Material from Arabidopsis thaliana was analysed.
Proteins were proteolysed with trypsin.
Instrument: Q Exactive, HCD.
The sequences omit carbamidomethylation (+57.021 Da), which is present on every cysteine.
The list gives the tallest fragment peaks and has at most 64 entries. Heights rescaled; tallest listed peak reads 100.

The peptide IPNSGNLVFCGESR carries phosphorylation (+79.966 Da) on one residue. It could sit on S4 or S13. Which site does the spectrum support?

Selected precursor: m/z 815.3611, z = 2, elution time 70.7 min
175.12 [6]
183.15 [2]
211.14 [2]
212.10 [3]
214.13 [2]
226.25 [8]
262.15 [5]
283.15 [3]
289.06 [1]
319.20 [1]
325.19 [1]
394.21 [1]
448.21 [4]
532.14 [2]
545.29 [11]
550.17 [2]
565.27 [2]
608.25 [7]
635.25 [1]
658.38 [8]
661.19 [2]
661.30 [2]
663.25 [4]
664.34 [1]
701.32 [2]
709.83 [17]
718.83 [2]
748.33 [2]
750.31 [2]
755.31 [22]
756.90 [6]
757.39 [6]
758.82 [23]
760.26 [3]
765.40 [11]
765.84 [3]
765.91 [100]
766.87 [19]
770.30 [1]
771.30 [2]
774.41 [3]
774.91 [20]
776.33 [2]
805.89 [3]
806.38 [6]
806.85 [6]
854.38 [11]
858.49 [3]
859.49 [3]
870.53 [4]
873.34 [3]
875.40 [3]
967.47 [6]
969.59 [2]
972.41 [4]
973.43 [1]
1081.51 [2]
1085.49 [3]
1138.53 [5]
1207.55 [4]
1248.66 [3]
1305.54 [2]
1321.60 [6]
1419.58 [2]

It is S4, and not S13, that fits y5 at 608.25, y6 at 755.31 and y7 at 854.38. Site = S4; peptide = IPNS(+79.97)GNLVFCGESR.

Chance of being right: 99%
Peak labels:
m/z 175.12: y1
m/z 183.15: a2
m/z 211.14: b2
m/z 262.15: y2
m/z 325.19: b3
m/z 394.21: b4-H3PO4
m/z 448.21: y4
m/z 550.17: internal PNS(+79.97)GN
m/z 565.27: b6-H3PO4
m/z 608.25: y5
m/z 635.25: a6
m/z 661.30: y12-H3PO4++
m/z 663.25: b6
m/z 709.83: y13-H3PO4++
m/z 750.31: y13-NH3++
m/z 755.31: y6
m/z 758.82: y13++
m/z 776.33: b7
m/z 806.85: p-NH3++
m/z 854.38: y7
m/z 875.40: b8
m/z 967.47: y8
m/z 1081.51: y9
m/z 1138.53: y10
m/z 1207.55: y11-H3PO4
m/z 1305.54: y11
m/z 1321.60: y12-H3PO4
m/z 1419.58: y12